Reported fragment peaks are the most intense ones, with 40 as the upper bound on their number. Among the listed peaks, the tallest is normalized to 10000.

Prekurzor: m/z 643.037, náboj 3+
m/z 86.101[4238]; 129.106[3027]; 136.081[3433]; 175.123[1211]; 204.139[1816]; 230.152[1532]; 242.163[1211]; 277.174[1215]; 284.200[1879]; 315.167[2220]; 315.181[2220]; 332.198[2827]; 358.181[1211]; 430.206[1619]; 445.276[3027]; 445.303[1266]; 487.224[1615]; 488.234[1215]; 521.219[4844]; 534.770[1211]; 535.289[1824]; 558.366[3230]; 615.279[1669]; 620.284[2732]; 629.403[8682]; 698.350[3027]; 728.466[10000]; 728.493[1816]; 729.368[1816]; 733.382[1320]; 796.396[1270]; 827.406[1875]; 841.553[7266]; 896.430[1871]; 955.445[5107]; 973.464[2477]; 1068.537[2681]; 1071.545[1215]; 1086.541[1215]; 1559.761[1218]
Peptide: ETKPPYEQLLVALLQGK (prob. 90%)
PTMs: none; Molecular formula: C89H147N21O26; Calculated monoisotopic mass: 1926.0826 Da; Matched intensity: 57%; Cleavages seen: 7 of 16; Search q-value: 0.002; Protein match: Annexin A5, variant 2 (ANXA5_1, A0A922IJE3); Protein positions: 150-166; Species: Schistosoma haematobium; Residues whose order the peaks leave open: E1-Q8, Q15-K17
Fragment assignments:
728.466  y7
629.403  y6
841.553  y8
955.445  b8-H2O
558.366  y5
445.276  y4
698.350  b6-H2O
332.198  y3
1068.537  b9-H2O
973.464  b8
315.167  y3-NH3
827.406  b7-H2O
535.289  b5-H2O
615.279  internal PPYEQ
230.152  internal TK
1086.541  b9
534.770  b9-H2O++

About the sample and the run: Derived from Schistosoma haematobium. Sample conditions: run type: fraction series; strain: Egyptian strain; extract: OFFGEL fraction, trypsin digest; fraction: 8. Digestion: trypsin. Data acquired on TripleTOF 5600.